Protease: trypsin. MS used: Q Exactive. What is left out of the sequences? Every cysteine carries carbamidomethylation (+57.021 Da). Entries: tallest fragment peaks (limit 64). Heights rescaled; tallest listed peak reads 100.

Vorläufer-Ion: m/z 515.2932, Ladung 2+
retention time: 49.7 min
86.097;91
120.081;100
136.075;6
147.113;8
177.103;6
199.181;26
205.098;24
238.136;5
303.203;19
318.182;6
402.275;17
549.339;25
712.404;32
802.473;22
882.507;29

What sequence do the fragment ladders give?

The neutral mass is 1028.572 Da for the 2+ precursor at m/z 515.2932.

With water plus a proton (19.018) as the starting point, the y ladder from the C-terminus reads:
y1 147.113: +128.095 = K
y? 303.203: +156.090 = a gap (could be R, or G + V, in either order)
y? 402.275: +99.072 = V
y? 549.339: +147.064 = F
y? 712.404: +163.065 = Y
y? 882.507: +170.103 = a gap (could be A + V, or G + L/I, in either order)
Between the last y ion and the whole peptide (MH+): 147.07 = F

Reading from the N-terminal end, the b series starts at a proton (1.007):
b2 205.098: +204.091 = a gap (could be F + G, in either order)
b3 318.182: +113.084 = L/I

Across the two ladders, b 205.098 to the complement of y 882.507: 57.02 = G

The steps fix FGLYFV[gap 156.090]K, where a mass stands for residues that they leave open. Leu and Ile weigh the same, so both are written L.

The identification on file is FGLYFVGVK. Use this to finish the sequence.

156.090: GV, 156.090 by calculation
Whole peptide: calculated 1028.570 Da, measured 1028.572.

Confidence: firm, 99%
Matched peaks: 86.097 -> imm(L/I), 120.081 -> imm(F), 136.075 -> imm(Y), 147.113 -> y1+, 177.103 -> a2+, 205.098 -> b2+, 303.203 -> y3+, 318.182 -> b3+, 402.275 -> y4+, 549.339 -> y5+, 712.404 -> y6+, 882.507 -> y8+